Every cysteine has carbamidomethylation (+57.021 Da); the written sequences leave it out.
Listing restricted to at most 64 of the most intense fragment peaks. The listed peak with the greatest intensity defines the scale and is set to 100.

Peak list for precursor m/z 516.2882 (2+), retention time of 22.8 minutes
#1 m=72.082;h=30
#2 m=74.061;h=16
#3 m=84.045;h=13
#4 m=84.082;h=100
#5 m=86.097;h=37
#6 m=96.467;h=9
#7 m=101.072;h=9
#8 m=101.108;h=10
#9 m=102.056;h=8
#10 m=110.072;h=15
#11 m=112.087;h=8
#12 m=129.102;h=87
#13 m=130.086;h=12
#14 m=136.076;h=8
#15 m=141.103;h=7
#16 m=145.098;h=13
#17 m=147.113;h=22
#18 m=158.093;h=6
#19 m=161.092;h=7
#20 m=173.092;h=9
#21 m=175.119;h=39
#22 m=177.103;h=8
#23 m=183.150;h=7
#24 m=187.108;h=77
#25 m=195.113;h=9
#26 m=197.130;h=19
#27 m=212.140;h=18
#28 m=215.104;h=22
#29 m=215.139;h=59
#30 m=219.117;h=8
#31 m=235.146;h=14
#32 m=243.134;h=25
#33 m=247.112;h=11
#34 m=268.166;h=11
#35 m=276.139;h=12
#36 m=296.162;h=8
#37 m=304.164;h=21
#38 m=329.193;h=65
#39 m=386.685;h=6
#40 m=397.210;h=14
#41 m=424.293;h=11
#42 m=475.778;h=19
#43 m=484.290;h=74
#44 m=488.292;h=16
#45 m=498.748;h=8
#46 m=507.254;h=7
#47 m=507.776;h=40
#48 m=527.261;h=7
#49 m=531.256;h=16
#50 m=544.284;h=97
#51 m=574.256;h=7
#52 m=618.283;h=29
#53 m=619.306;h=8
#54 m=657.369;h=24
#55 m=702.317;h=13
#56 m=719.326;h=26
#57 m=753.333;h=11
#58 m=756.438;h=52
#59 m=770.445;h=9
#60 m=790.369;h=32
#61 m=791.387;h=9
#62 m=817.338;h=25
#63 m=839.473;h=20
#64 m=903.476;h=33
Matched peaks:
| m/z | ion |
|---|---|
| 175.119 | y1 +R |
| 544.284 | y5 |
| 657.369 | y6 +I |
| 329.193 | y6++ |
| 756.438 | y7 +V |
| 903.476 | y8 +M(+15.99) |
| 276.139 | b2 +KM(+15.99) |
| 488.292 | b4 +VI |
| 158.093 | y1-NH3 |
| 527.261 | y5-NH3 |
| 839.473 | y8-CH4SO |
| 212.140 | b2-CH4SO |
| 424.293 | b4-CH4SO |
| 101.108 | a1 |
| 484.290 | p-CH4SO++ |
| 507.776 | p-NH3++ |
| 72.082 | imm V |
| 84.082 | imm K-NH3 |
| 86.097 | imm L/I |
| 112.087 | imm R-NH3 |
Proposed peptide: KM(+15.99)VIPSANR [99%]
Error: +2.4 ppm
Share of listed intensity explained: 48%
Bond coverage: 5 of 8
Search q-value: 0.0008
Measured neutral mass: 1030.562 Da
Order not fixed by the main ion series: P5-N8

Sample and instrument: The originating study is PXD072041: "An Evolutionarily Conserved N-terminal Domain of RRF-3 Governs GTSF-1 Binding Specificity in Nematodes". The study's record names Caenorhabditis briggsae and Pristionchus pacificus. Experimental condition: material: whole animals (gravid adults); genotype: wild type; treatment: IgG control (rabbit IgG); time: adult; extract: immunoprecipitation. Protein cleavage by trypsin. Instrument: Q Exactive Plus; fragmentation: HCD.